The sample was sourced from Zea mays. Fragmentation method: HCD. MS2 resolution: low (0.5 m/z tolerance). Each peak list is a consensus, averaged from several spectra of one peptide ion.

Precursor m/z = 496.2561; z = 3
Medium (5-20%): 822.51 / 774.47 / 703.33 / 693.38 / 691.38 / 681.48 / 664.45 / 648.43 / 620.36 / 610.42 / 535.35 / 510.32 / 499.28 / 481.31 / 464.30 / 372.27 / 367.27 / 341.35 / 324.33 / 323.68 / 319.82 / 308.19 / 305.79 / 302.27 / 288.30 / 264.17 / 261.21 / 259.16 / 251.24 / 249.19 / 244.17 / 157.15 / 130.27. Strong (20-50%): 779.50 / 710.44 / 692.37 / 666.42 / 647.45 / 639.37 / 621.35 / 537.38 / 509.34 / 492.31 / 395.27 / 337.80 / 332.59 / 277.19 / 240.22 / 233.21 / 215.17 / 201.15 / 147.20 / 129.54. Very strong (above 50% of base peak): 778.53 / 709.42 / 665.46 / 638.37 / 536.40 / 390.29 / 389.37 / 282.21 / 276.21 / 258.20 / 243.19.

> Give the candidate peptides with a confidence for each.
SGHLNEALEFIEK 0.99

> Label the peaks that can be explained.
[(147.20, "y1"), (264.17, "b3-H2O"), (276.21, "y2"), (282.21, "b3"), (319.82, "b6²⁺"), (367.27, "a4"), (372.27, "y3-NH3"), (389.37, "y3"), (395.27, "b4"), (492.31, "b5-NH3"), (509.34, "b5"), (510.32, "b5 iso1"), (536.40, "y4"), (537.38, "y4 iso1"), (620.36, "b6-H2O"), (638.37, "b6"), (639.37, "b6 iso1"), (665.46, "y5"), (666.42, "y5 iso1"), (691.38, "b7-H2O or y12-H2O²⁺"), (709.42, "b7"), (710.44, "b7 iso1"), (778.53, "y6"), (779.50, "y6 iso1"), (822.51, "b8")]